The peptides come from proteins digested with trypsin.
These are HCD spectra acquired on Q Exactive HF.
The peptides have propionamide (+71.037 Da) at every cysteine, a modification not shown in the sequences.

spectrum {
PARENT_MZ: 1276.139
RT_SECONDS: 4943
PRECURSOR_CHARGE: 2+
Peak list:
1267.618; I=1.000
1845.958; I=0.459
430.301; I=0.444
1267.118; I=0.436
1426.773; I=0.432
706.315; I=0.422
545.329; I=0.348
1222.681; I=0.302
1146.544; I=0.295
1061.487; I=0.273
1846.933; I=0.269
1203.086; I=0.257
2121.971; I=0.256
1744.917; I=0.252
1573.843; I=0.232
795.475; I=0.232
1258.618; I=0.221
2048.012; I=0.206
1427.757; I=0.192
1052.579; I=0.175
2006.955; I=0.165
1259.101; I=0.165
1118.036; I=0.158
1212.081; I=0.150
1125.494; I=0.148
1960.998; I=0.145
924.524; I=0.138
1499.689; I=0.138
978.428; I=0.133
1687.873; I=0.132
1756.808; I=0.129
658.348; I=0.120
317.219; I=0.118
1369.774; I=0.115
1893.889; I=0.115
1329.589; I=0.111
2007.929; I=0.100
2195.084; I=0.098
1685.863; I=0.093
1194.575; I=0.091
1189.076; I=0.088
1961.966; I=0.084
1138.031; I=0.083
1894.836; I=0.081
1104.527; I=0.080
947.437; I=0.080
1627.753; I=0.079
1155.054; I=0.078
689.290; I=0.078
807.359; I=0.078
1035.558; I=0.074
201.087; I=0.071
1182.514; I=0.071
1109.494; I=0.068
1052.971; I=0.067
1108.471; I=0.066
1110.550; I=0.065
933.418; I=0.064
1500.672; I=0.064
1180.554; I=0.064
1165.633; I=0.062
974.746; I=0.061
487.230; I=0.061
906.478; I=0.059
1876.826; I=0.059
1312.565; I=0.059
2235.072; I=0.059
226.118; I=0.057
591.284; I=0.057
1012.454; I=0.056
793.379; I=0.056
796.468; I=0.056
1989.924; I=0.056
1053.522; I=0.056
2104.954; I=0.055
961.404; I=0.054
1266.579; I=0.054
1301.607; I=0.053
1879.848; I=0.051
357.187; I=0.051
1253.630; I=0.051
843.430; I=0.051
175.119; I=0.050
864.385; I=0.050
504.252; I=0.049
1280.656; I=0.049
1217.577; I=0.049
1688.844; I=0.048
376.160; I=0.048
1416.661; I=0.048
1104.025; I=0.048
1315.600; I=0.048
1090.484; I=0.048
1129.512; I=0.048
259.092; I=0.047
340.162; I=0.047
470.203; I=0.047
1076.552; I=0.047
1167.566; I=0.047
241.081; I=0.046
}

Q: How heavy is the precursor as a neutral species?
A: The expression (m/z − 1.00728) × 2 evaluates to 2550.263 Da.

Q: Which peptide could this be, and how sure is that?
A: KNNFSDTGNFGFGIQEHIDLGIK
ID confidence: near certain, 99%

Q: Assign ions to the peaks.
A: 226.118 (b2-NH3), 317.219 (y3), 340.162 (b3-NH3), 357.187 (b3), 376.160 (internal NNF), 430.301 (y4), 487.230 (b4-NH3), 504.252 (b4), 545.329 (y5), 591.284 (b5), 689.290 (b6-NH3), 706.315 (b6), 795.475 (y7), 807.359 (b7), 864.385 (b8), 924.524 (y8), 947.437 (b17(2+)), 961.404 (b9-NH3), 978.428 (b9), 1035.558 (y9-NH3), 1052.579 (y9), 1052.971 (b19-NH3(2+)), 1061.487 (b19(2+)), 1108.471 (b10-NH3), 1109.494 (b20-NH3(2+)), 1118.036 (b20(2+)), 1125.494 (b10), 1138.031 (b21-NH3(2+)), 1146.544 (b21(2+)), 1155.054 (y21(2+)), 1182.514 (b11), 1194.575 (b22-NH3(2+)), 1203.086 (b22(2+)), 1212.081 (y22(2+)), 1222.681 (y11), 1267.118 (precursor-H2O(2+)), 1267.618 (precursor-NH3(2+)), 1312.565 (b12-NH3), 1329.589 (b12), 1369.774 (y12), 1426.773 (y13), 1499.689 (b14), 1573.843 (y14), 1627.753 (b15), 1687.873 (y15), 1744.917 (y16), 1756.808 (b16), 1845.958 (y17), 1876.826 (b17-NH3), 1893.889 (b17), 1960.998 (y18), 1989.924 (b18-NH3), 2006.955 (b18), 2048.012 (y19), 2104.954 (b19-NH3), 2121.971 (b19), 2195.084 (y20), 2235.072 (b20)